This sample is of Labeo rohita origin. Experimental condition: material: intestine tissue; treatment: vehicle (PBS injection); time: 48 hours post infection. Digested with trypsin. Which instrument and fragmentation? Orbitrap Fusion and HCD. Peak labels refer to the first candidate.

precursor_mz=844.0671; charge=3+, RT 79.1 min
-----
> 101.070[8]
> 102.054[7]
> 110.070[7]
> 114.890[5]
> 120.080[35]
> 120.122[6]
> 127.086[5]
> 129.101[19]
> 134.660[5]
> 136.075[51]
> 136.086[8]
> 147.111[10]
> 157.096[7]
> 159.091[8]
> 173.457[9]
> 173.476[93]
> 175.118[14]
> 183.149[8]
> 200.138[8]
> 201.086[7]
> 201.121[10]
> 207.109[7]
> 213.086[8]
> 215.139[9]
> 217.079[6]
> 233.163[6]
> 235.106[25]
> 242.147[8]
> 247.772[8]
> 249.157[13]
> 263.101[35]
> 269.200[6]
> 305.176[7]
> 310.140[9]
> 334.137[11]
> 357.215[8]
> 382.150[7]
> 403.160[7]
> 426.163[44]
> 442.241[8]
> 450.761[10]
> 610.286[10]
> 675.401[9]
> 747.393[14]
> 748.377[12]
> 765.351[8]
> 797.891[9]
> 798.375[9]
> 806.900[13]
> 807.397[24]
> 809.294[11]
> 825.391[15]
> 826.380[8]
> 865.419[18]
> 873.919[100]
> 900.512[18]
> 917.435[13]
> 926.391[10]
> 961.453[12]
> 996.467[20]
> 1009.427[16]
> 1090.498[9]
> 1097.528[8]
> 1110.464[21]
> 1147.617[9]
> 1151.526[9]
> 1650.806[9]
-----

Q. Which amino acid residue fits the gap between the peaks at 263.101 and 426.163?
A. The gap amounts to 163.062; the matching residue is tyrosine (Y) at residue mass 163.063.

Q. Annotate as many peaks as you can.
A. [(110.07, "imm. H"), (120.08, "imm. F"), (129.10, "y1-H2O"), (136.08, "imm. Y"), (147.11, "y1"), (200.14, "y2-H2O"), (201.12, "y2-NH3"), (213.09, "int PD"), (235.11, "a2"), (263.10, "b2"), (305.18, "y3"), (310.14, "int PPD"), (426.16, "b3"), (442.24, "y4"), (610.29, "b5"), (747.39, "y7"), (825.39, "y15^2"), (865.42, "y16-NH3^2"), (873.92, "y16^2"), (917.44, "y17^2"), (996.47, "y19^2")]

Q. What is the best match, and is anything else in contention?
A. {"DFYLASSPPDSFLDDLPAHHSAK": 0.99}

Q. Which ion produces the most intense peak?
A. The signal at m/z 873.919 corresponds to y16^2, namely the last 16 residues (PPDSFLDDLPAHHSAK), charge 2+.